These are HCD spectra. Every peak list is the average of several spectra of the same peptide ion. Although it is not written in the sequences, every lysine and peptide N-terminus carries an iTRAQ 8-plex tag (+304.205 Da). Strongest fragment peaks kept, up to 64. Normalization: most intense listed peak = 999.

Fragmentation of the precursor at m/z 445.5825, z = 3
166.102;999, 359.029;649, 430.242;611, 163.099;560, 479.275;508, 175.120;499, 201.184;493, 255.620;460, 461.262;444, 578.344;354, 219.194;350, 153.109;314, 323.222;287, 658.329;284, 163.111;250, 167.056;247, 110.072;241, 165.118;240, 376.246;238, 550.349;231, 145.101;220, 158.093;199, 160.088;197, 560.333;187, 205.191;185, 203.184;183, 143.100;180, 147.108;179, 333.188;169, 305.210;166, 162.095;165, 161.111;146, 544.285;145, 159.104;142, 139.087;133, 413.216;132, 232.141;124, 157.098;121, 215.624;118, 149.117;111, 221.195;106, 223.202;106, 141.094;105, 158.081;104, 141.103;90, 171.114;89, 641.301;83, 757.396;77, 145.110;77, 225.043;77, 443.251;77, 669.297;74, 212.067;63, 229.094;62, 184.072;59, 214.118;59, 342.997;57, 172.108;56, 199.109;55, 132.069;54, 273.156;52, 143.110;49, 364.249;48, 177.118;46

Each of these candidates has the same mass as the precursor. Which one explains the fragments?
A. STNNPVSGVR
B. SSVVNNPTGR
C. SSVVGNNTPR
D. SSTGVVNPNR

B, peptide SSVVNNPTGR.

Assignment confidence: 99%
What each peak is: 158.09: y1-17, 175.12: y1, 215.62: y4^2, 232.14: y2, 305.21: whole tag, 333.19: y3, 364.25: a1, 413.22: y4-17, 430.24: y4, 461.26: b2-18, 479.28: b2, 544.29: y5, 550.35: a3, 560.33: b3-18, 578.34: b3, 641.30: y6-17, 658.33: y6, 757.40: y7